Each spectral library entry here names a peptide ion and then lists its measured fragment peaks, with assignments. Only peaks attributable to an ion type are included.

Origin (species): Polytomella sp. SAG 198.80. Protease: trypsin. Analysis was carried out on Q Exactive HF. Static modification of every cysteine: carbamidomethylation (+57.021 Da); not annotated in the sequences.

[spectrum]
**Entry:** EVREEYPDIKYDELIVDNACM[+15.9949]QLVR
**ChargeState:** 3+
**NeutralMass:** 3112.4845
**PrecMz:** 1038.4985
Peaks
136.075  11 = imm(Y)
175.118  19 = y1
274.186  13 = y2
358.162  15 = int(DEL)
408.139  20 = int(YDE)
521.224  23 = int(YDEL)
643.301  85 = b5
769.354  126 = b12++
806.366  267 = b6
822.395  43 = y6
893.429  68 = y7
1000.430  57 = b8-H2O
1007.472  86 = y8
1018.443  999 = b8
1058.498  348 = y9-CH4SO
1122.500  199 = y9
1131.529  642 = b9
1157.568  450 = y10-CH4SO
1221.556  372 = y10
1334.651  176 = y11
Estimated probability: 99%

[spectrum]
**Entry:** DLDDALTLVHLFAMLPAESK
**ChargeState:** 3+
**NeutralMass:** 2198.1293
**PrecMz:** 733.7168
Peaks
110.072  24 = imm(H)
120.081  99 = imm(F)
129.102  31 = y1-H2O
130.087  18 = y1-NH3
141.102  27 = int(PA-CO)
147.113  47 = y1
169.097  28 = int(PA)
201.123  517 = a2
211.144  17 = int(LP)
215.139  34 = int(LT)
229.118  124 = b2
234.145  75 = y2
251.149  35 = int(HL)
298.140  57 = int(PAE)
300.156  40 = int(DAL)
302.098  106 = int(DDA)
344.145  93 = b3
345.178  39 = y3-H2O
350.216  37 = int(LVH)
363.186  38 = y3
385.170  43 = int(PAES)
531.276  719 = y5
644.354  140 = y6
846.441  311 = y8
993.508  517 = y9
1106.587  655 = y10
1243.638  999 = y11
Estimated probability: 99%